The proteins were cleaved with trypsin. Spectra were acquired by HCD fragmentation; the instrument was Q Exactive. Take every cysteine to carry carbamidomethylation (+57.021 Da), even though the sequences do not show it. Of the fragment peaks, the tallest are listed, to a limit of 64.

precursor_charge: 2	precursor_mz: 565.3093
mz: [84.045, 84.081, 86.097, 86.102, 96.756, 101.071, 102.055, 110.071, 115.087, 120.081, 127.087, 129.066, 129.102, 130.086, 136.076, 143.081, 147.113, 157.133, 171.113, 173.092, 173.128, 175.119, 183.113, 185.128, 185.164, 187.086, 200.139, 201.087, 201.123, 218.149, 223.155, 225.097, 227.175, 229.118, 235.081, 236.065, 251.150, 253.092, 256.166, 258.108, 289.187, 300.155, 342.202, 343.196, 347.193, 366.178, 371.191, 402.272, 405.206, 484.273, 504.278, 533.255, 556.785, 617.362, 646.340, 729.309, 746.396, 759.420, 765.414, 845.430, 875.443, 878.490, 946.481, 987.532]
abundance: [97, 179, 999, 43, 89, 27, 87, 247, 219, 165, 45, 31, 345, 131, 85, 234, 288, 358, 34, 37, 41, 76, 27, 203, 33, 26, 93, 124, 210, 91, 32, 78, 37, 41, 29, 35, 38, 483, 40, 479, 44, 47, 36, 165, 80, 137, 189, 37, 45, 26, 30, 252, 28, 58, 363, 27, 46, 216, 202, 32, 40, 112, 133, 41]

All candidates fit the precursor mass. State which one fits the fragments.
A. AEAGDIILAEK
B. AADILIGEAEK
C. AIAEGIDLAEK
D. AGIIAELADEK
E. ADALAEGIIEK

It's B: AADILIGEAEK. The number of matched b and y ions is 3 for A, 10 for B, 4 for C, 2 for D and 4 for E.

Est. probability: 95%
Other possibilities: AADILIGEEAK (5%)
Assigned peaks (top candidate):
L/I immonium	86.097
b3	258.108
y6	646.340
y1-H2O	129.102
y1	147.113
y5	533.255
b2	143.081
a2	115.087
y7	759.420
internal-DI-CO	201.123
b8-H2O	765.414
b4	371.191
K-NH3 immonium	84.081
a4	343.196
y1-NH3	130.086
internal-EA	201.087
E-H2O immonium	84.045
E immonium	102.055
y3	347.193
internal-ADI	300.155
internal-DI	229.118
y9	987.532
internal-IL	227.175
internal-EA-CO	173.092
internal-DIL	342.202
internal-IG	171.113
b5	484.273
Looks chimeric with: DHLFTDLAAK/2 at m/z 565.79, with y2 218.149, b2 253.092, y3 289.187, b3 366.178, y4 402.272, y8 878.490